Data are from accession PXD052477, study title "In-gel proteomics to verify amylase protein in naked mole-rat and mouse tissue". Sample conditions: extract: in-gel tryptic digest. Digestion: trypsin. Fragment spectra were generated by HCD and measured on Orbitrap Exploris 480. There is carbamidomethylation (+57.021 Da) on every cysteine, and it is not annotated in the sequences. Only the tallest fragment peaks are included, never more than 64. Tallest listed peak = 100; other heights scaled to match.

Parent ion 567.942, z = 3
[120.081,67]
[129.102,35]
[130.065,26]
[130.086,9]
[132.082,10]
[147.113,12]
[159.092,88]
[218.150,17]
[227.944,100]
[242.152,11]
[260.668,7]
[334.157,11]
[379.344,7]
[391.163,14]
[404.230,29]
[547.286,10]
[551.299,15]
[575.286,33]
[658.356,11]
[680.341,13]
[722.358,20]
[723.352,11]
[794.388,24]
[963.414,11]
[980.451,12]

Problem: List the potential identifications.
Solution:
  AKEM(+15.99)VFWNEFWAK | very strong, 99%

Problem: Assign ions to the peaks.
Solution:
| m/z | ion |
|---|---|
| 147.113 | y1 +K |
| 218.150 | y2 +A |
| 404.230 | y3 +W |
| 551.299 | y4 +F |
| 680.341 | y5 +E |
| 794.388 | y6 +N |
| 575.286 | b5 |
| 722.358 | b6 +F |
| 129.102 | y1-18 |
| 130.086 | y1-17 |
| 658.356 | b6-64 |
| 334.157 | int FW |
| 391.163 | int NEF |
| 120.081 | immonium F |
| 159.092 | immonium W |

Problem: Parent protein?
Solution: Carboxylic ester hydrolase (LOC101725528, A0AAX6PBI6, Heterocephalus glaber), residues 540 to 552 (other genes whose proteins hold it: 1).

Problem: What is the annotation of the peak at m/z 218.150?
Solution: m/z 218.150 is assigned as y2, that is, the last 2 residues (AK), charge 1+.

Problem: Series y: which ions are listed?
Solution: y1, y2, y3, y4, y5 and y6.